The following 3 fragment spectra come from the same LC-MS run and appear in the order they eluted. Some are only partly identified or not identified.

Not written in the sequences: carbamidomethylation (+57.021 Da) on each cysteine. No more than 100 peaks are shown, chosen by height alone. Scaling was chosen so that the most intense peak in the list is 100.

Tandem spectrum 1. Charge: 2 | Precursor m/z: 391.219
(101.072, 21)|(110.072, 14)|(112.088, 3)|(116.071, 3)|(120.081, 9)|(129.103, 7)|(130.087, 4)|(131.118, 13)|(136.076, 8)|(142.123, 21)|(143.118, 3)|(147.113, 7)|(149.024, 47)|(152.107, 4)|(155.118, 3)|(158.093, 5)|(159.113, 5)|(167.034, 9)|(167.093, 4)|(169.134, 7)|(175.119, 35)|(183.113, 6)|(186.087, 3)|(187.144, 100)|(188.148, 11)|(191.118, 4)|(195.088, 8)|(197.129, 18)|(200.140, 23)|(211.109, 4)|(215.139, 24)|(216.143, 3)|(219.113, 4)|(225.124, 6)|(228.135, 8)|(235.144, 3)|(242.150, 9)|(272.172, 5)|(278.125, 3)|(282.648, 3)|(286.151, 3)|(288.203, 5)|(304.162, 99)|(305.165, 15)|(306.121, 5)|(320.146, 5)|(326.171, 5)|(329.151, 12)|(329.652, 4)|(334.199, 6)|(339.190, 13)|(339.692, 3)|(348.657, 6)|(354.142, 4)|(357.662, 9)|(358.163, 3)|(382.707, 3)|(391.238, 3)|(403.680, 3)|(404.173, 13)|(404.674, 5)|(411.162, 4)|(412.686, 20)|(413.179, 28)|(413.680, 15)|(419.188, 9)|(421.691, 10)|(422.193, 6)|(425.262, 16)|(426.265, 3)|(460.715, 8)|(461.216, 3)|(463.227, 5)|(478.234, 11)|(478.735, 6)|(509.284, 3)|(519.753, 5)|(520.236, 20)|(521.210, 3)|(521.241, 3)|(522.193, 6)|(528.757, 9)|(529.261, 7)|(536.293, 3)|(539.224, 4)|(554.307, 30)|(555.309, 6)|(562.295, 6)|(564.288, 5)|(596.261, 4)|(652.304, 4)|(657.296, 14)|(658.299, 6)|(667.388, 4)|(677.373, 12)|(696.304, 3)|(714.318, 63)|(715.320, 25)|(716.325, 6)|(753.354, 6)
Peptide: no peptide assigned

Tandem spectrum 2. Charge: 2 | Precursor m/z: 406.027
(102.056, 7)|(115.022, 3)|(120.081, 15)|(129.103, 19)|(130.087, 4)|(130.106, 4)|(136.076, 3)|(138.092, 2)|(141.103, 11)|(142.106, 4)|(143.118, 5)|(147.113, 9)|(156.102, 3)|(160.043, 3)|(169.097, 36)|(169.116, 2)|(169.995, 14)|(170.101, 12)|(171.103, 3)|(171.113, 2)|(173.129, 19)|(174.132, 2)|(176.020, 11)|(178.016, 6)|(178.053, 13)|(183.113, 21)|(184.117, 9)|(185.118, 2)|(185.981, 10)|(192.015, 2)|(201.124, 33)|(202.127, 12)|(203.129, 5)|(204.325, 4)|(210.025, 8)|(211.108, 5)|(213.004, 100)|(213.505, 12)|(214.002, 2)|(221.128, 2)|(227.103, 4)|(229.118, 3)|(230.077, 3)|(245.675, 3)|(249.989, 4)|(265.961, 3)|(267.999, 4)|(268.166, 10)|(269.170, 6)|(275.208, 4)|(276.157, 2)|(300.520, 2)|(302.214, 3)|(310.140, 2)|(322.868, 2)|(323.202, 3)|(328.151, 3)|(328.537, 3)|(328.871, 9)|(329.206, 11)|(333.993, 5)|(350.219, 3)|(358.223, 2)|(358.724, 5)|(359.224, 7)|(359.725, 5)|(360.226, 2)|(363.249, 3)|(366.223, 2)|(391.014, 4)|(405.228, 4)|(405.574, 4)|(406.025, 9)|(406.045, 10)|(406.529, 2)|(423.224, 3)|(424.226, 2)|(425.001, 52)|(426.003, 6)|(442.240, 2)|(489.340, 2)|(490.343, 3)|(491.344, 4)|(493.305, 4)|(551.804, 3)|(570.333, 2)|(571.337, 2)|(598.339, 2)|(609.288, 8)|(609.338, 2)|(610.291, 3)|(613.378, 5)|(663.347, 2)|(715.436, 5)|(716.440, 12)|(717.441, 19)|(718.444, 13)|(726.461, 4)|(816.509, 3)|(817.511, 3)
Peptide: unidentified

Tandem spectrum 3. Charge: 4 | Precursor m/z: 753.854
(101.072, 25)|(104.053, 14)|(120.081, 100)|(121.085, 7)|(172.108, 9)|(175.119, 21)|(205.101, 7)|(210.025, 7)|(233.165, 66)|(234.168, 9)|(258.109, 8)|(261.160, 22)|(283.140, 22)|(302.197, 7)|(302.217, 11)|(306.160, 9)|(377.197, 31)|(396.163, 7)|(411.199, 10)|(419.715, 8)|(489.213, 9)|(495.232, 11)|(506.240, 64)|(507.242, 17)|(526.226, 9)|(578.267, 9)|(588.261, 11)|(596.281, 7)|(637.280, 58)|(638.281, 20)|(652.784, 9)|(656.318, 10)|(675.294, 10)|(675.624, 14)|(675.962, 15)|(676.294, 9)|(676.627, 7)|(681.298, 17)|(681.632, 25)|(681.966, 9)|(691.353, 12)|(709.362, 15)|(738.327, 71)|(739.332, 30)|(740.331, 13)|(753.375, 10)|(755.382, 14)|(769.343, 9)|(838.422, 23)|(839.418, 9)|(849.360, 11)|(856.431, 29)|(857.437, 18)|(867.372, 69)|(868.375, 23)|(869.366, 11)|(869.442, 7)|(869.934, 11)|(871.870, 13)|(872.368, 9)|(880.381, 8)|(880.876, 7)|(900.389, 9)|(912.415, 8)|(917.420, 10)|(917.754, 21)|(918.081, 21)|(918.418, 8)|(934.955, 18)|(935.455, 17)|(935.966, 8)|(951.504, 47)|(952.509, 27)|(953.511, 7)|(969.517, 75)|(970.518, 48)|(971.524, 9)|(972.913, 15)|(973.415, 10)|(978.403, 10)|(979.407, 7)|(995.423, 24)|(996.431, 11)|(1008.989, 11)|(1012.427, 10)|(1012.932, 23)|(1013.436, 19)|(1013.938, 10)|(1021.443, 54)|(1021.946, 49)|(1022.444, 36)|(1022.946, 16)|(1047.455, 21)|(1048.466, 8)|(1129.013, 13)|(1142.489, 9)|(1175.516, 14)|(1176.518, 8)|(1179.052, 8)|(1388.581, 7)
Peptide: unidentified

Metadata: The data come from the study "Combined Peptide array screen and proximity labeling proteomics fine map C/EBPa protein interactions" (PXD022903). Sample organism: Homo sapiens. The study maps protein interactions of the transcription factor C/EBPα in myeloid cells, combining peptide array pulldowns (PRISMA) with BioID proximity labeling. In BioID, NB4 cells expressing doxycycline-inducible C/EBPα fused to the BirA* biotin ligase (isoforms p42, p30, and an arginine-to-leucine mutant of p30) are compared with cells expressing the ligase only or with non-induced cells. Conditions of this sample: strain: NB4; material: cells; genotype: BirA* ligase only (control); extract: neutravidin pulldown of biotinylated proteins; method: BioID, label-free DDA, Q Exactive HF-X. Peptides were generated by digestion with trypsin. Frag. method: HCD.